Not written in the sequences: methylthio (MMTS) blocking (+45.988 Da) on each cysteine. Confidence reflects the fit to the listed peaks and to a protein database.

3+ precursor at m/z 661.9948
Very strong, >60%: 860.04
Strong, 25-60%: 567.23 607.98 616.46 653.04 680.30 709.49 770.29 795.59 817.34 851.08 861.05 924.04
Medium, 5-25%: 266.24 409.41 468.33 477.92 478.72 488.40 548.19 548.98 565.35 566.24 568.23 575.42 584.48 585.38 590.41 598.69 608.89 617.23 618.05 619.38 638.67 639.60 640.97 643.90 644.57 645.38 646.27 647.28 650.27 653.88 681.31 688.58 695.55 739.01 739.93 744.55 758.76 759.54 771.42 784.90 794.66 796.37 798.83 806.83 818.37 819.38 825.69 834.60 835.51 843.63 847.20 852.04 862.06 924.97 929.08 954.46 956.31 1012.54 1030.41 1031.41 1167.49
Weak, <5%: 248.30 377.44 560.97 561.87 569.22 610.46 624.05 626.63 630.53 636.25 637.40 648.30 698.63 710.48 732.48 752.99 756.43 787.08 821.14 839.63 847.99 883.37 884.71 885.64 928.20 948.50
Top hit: HKELFDLFHHIVCGSR, 0.99
Modified residues: only the fixed ones; Chemical formula: C89H134N26O22S2; Intensity explained: 53%; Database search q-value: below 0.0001; Protein match: Pseudouridine-5'-phosphatase (BEMITA_LOCUS7197, A0A9P0F482)
Ion assignments: 567.23 y5, 680.30 y6, 817.34 y7, 409.41 y7^2+, 954.46 y8, 477.92 y8^2+, 607.98 y10^2+, 739.01 y12^2+, 795.59 y13^2+, 860.04 y14^2+, 924.04 y15^2+, 616.46 y15^3+, 266.24 b2, 770.29 b6, 883.37 b7, 1030.41 b8, 1167.49 b9, 584.48 b9^2+, 653.04 b10^2+, 709.49 b11^2+, 851.08 y14-H2O^2+, 643.90 b10-H2O^2+, 568.23 y5 isotope, 681.31 y6 isotope, 771.42 b6 isotope, 818.37 y7 isotope, 1031.41 b8 isotope

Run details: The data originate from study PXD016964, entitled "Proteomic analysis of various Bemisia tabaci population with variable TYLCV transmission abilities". The sample under study is from Bemisia tabaci. Proteolysis: trypsin. Instrument of acquisition: LTQ Orbitrap Velos. Expect fragment mass errors of up to 0.5 m/z.